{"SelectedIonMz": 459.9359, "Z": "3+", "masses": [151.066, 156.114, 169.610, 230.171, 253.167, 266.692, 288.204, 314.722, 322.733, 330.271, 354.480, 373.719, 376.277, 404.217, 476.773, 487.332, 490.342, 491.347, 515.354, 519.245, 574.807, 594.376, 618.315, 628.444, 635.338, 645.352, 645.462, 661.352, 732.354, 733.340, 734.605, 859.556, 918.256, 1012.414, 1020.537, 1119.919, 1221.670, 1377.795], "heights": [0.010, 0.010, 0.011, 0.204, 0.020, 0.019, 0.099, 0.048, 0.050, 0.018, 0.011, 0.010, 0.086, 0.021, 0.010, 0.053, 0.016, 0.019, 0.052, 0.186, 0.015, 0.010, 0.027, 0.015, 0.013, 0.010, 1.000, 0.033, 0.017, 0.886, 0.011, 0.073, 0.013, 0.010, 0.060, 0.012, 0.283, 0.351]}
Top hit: [TMT6plex]-C[Propionamide]DVDIRK[TMT6plex] [secure]
Elemental formula: C53[13C]8H106N14[15N]2O17S; Monoisotopic mass: 1376.7852 Da; Mass error: +0.5 ppm; Intensity explained: 78%
Ions assigned:
mz,ion
230.17,intact tag
266.69,y2²⁺
314.72,y3-NH3²⁺
376.28,y1
404.22,b1
515.35,y2-NH3
519.25,b2
618.32,b3
645.46,y3
733.34,b4
859.56,y5
1377.80,prec

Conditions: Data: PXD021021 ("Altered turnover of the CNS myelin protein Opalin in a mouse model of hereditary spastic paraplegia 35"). Species: Mus musculus. Experimental condition: material: brain myelin; mixed conditions: wild type and FA2H knockout at 6, 13 and 17 months. Cleavage enzyme: trypsin. The mass spectrometer was LTQ Orbitrap Velos. These are deconvoluted peaks, so an ion of higher charge, the precursor included, can appear at its 1+ m/z.